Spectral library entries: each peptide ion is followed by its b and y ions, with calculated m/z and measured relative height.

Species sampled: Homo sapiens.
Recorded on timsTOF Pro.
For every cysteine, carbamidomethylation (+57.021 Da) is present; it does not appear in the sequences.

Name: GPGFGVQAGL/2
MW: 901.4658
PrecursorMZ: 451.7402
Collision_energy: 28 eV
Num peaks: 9
260.160 59 y3
359.171 83 b4
416.193 78 b5
515.261 69 b6
544.309 34 y6
643.320 100 b7
691.377 57 y7
714.357 12 b8
771.378 64 b9

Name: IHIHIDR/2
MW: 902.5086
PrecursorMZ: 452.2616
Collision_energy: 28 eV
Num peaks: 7
251.150 16 b2
364.234 31 b3
403.230 23 y3
501.293 28 b4
540.289 56 y4
653.373 100 y5
790.432 19 y6

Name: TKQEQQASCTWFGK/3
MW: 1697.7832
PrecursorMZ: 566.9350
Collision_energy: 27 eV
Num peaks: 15
351.203 90 y3
372.188 69 b6(2+)
407.706 100 b7(2+)
443.200 53 y7(2+)
537.282 83 y4
615.310 39 b5
638.330 78 y5
674.801 62 b11(2+)
743.368 55 b6
798.360 65 y6
799.375 17 y13(2+)
814.405 42 b7
885.392 62 y7
901.437 49 b8
956.429 38 y8

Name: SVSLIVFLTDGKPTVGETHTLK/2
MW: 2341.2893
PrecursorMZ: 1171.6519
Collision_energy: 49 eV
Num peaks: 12
387.224 58 b4
500.308 85 b5
599.351 61 y5
599.376 51 b6
785.415 53 y7
985.531 49 y9
1075.603 59 b10
1082.584 42 y10
1210.679 45 y11
1267.700 30 y12
1483.775 100 y14
1596.859 52 y15

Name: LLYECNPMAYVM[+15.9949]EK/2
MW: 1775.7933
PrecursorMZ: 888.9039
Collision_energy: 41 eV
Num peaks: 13
423.191 61 y3
519.281 46 b4
522.259 72 y4
685.323 100 y5
756.360 36 y6
793.355 48 b6
887.400 66 y7
890.408 69 b7
984.453 51 y8
1021.448 26 b8
1098.496 52 y9
1258.526 37 y10
1387.569 57 y11

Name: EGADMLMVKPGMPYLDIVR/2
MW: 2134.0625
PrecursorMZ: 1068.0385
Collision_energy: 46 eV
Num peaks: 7
504.176 68 b5
615.382 100 y5
617.260 60 b6
748.300 96 b7
1063.560 94 y9
1160.613 59 y10
1288.708 85 y11

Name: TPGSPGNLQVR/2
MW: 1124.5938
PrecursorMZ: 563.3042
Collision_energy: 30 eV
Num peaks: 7
402.246 67 y3
515.330 45 y4
611.278 29 b7
783.447 100 y7
852.421 32 b9
870.479 58 y8
927.501 36 y9

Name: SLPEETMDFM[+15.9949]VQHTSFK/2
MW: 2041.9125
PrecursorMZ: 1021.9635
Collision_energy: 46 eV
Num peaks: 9
482.261 73 y4
556.261 43 b5
619.320 100 y5
788.349 63 b7
846.447 44 y7
1050.445 43 b9
1140.551 39 y9
1255.578 54 y10
1386.618 19 y11

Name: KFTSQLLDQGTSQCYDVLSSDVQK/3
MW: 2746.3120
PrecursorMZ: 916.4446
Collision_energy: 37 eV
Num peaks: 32
275.171 57 y2
374.240 38 y3
377.218 30 b3
489.267 39 y4
559.796 69 b10(2+)
576.299 26 y5
592.309 34 b5
610.320 64 b11(2+)
657.306 29 y11(2+)
663.331 66 y6
705.393 32 b6
776.415 50 y7
797.880 38 b14(2+)
815.375 87 y14(2+)
818.477 61 b7
843.886 54 y15(2+)
875.483 100 y8
879.412 47 b15(2+)
907.915 22 y16(2+)
933.504 36 b8
936.925 89 b16(2+)
965.428 42 y17(2+)
986.459 58 b17(2+)
990.510 33 y9
1061.563 32 b9
1086.518 28 b19(2+)
1118.584 51 b10
1153.573 21 y10
1219.632 23 b11
1306.664 20 b12
1313.604 33 y11
1441.663 7 y12

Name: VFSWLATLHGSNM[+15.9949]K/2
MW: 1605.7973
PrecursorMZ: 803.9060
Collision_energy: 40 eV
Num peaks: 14
247.144 64 b2
334.176 94 b3
520.255 85 b4
552.245 100 y5
633.340 67 b5
689.304 62 y6
802.388 41 y7
805.424 23 b7
903.435 53 y8
974.472 90 y9
1055.567 42 b9
1087.556 58 y10
1112.589 6 b10
1313.664 46 b12

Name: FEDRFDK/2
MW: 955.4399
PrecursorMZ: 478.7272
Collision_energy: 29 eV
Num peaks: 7
409.208 32 y3
548.246 3 b4
565.309 36 y4
680.336 80 y5
695.315 19 b5
809.379 100 y6
810.342 22 b6

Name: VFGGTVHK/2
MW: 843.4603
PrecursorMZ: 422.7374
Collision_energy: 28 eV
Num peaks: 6
284.172 54 y2
462.235 25 b5
541.309 32 y5
598.331 90 y6
698.362 26 b7
745.399 100 y7

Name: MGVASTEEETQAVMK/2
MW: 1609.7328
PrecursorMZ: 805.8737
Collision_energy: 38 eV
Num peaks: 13
288.138 65 b3
446.207 50 b5
448.259 40 y4
547.254 24 b6
676.297 100 b7
677.365 69 y6
805.340 88 b8
806.408 55 y7
935.450 36 y8
1064.493 8 y9
1165.541 42 y10
1252.573 44 y11
1323.610 57 y12